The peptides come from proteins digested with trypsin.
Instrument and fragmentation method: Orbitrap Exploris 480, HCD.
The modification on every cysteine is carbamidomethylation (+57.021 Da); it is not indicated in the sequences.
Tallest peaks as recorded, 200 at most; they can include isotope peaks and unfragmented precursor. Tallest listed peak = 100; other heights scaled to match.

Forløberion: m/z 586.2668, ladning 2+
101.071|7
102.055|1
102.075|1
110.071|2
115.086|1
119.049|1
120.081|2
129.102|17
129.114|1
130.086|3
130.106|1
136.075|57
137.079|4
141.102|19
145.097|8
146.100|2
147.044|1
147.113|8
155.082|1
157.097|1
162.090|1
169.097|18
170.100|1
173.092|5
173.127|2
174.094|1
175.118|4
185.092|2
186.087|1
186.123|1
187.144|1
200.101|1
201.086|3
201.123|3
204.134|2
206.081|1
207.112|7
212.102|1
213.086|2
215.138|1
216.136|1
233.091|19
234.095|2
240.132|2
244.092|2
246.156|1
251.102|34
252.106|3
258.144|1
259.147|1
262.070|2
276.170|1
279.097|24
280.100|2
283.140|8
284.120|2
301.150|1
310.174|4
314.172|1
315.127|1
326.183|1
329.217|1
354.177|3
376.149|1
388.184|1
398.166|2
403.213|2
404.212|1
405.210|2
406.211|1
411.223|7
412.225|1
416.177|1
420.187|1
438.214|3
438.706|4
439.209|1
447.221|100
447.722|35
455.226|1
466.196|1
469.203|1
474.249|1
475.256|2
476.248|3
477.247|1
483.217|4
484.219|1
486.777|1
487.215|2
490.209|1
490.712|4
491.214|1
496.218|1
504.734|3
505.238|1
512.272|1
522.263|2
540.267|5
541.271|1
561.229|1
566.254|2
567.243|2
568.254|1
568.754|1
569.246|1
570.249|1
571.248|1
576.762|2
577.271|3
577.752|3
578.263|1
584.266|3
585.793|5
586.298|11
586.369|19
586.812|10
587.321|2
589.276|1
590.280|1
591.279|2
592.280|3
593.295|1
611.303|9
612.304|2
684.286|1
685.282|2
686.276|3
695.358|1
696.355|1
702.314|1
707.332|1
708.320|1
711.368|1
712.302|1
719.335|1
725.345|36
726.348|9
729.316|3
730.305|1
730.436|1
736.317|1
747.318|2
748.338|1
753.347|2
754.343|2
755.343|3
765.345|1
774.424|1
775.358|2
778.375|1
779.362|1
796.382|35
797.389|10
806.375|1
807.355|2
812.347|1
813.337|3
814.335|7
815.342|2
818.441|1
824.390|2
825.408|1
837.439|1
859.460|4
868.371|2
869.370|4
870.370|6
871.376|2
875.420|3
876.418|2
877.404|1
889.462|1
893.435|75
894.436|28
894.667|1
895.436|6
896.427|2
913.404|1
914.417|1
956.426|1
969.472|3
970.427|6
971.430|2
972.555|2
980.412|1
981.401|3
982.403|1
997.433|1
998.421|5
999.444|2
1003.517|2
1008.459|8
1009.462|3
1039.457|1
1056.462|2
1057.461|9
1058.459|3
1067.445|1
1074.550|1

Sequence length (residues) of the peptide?
10 residues.

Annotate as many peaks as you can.
147.113 (y_1 +K), 310.174 (y_2 +Y), 411.223 (y_3 +T), 540.267 (y_4 +E), 611.303 (y_5 +A), 725.345 (y_6 +N), 796.382 (y_7 +A), 893.435 (y_8 +P), 447.221 (y_8 2+), 1008.459 (y_9 +D), 504.734 (y_9 2+), 279.097 (b_2 +YD), 376.149 (b_3 +P), 561.229 (b_5 +AN), 129.102 (y_1-H2O), 130.086 (y_1-NH3), 593.295 (y_5-H2O), 707.332 (y_6-H2O), 708.320 (y_6-NH3), 778.375 (y_7-H2O), 779.362 (y_7-NH3), 875.420 (y_8-H2O), 438.214 (y_8-H2O 2+), 438.706 (y_8-NH3 2+), 496.218 (y_9-NH3 2+), 251.102 (a_2), 577.752 (prec-NH3 2+), 141.102 (int PA-CO), 169.097 (int PA), 173.092 (int AE-CO), 185.092 (int DP-CO), 186.087 (int AN), 201.086 (int AE), 213.086 (int DP), 283.140 (int PAN), 315.127 (int NAE), 354.177 (int PANA), 398.166 (int DPAN), 416.177 (int NAET), 483.217 (int PANAE), 584.266 (int PANAET), 102.055 (immonium E), 136.075 (immonium Y), 130.106 (y_1-H2O iso1), 137.079 (immonium Y iso1), 170.100 (int PA iso1), 174.094 (int AE-CO iso1), 252.106 (a_2 iso1), 280.100 (b_2 iso1), 412.225 (y_3 iso1), 439.209 (y_8-NH3 2+ iso1), 447.722 (y_8 2+ iso1), 484.219 (int PANAE iso1), 505.238 (y_9 2+ iso1), 541.271 (y_4 iso1), 612.304 (y_5 iso1), 726.348 (y_6 iso1), 797.389 (y_7 iso1), 876.418 (y_8-H2O iso1), 894.436 (y_8 iso1), 895.436 (y_8 iso2), 1009.462 (y_9 iso1)

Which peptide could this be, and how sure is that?
YDPANAETYK [0.99]

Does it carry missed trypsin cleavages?
The peptide contains none.